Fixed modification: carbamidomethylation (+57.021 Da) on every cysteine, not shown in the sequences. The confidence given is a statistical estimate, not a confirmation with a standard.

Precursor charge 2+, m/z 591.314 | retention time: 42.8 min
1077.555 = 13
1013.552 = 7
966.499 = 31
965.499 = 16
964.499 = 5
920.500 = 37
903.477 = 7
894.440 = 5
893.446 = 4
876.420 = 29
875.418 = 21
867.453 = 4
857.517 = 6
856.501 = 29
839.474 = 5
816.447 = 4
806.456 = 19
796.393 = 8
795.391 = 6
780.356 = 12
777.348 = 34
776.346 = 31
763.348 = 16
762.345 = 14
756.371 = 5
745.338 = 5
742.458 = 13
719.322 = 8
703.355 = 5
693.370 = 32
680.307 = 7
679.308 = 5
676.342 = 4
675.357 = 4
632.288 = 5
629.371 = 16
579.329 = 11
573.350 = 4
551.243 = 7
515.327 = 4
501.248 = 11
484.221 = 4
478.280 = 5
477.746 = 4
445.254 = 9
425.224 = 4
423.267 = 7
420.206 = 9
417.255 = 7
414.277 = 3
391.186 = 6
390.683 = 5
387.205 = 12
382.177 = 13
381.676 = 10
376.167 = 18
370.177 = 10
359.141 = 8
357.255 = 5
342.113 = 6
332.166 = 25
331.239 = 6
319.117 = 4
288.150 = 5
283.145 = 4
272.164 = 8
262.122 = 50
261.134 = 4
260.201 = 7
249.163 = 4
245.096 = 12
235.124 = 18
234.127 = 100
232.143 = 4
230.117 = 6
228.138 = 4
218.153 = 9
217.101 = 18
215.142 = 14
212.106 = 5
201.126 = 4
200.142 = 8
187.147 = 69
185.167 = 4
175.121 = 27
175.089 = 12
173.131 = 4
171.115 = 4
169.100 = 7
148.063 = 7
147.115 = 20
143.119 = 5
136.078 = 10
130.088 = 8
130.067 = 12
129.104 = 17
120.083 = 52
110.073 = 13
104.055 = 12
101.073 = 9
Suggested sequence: NFNINTM(+15.99)LAK, probability 99%
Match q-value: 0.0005; Residues the ladder does not order: N1-F2
Peak annotations: 234.127 a2; 120.083 Imm-F; 262.122 b2; 920.500 y8; 693.370 y6; 856.501 y8-CH4SO; 147.115 y1; 806.456 y7; 376.167 b3; 129.104 y1-H2O; 629.371 y6-CH4SO; 742.458 y7-CH4SO; 245.096 b2-NH3; 104.055 Imm-M; 579.329 y5; 218.153 y2; 130.088 y1-NH3; 359.141 b3-NH3; 200.142 y2-H2O; 903.477 y8-NH3; 331.239 y3; 478.280 y4; 675.357 y6-H2O; 676.342 y6-NH3; 201.126 y2-NH3; 515.327 y5-CH4SO; 414.277 y4-CH4SO
Probable second peptide in the scan: HPANMQTIVGSMNPDR [z=3] - 175.121 y1; 235.124 b2; 387.205 y3; 420.206 b4; 501.248 y4; 632.288 y5; 679.308 b6; 719.322 y6; 776.346 y7; 780.356 b7; 875.418 y8; 893.446 b8

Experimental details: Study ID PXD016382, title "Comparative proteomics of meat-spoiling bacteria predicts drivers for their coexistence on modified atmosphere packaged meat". Recorded for this sample: material: bacterial cells; medium: meat simulation medium; time: exponential growth phase. Digestion protease: trypsin. Spectra were acquired by HCD fragmentation; the instrument was Q Exactive HF-X.